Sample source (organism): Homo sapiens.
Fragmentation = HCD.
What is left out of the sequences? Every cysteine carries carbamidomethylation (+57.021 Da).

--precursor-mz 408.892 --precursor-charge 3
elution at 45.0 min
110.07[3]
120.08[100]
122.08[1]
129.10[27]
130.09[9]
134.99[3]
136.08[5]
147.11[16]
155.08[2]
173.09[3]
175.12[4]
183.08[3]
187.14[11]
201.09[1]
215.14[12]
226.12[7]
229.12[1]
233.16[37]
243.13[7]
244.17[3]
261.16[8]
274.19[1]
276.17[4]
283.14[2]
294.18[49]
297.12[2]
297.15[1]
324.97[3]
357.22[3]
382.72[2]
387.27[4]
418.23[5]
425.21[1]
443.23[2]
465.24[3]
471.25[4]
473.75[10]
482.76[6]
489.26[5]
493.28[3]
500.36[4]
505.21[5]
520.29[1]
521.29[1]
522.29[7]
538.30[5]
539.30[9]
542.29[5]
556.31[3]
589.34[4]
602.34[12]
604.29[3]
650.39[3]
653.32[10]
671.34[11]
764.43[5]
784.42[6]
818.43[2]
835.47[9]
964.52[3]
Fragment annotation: imm(F) (120.08), y1-H2O (129.10), y1-NH3 (130.09), y1 (147.11), EA-CO internal (173.09), EA-H2O internal (183.08), EA internal (201.09), LE-CO internal (215.14), ID internal (229.12), a2 (233.16), LE internal (243.13), b2 (261.16), y2-H2O (276.17), y2 (294.18), KID internal (357.22), y6 2+ (382.72), y7 2+ (418.23), b4-H2O (443.23), NKID internal (471.25), y8-H2O 2+ (473.75), y8 2+ (482.76), y4 (522.29), y9 2+ (539.30), y5 (650.39), y6 (764.43), y7 (835.47), y8 (964.52)
Putative IDs: {"FLEANKIDFK": "99%"}
Modifications: none | Monoisotopic mass: 1223.6550 Da | Source protein: SH3 domain-binding glutamic acid-rich protein (SH3BGR, P55822) | Organism: Homo sapiens | Neutral mass: 1223.654 Da | Order not fixed by the main ion series: I7-D8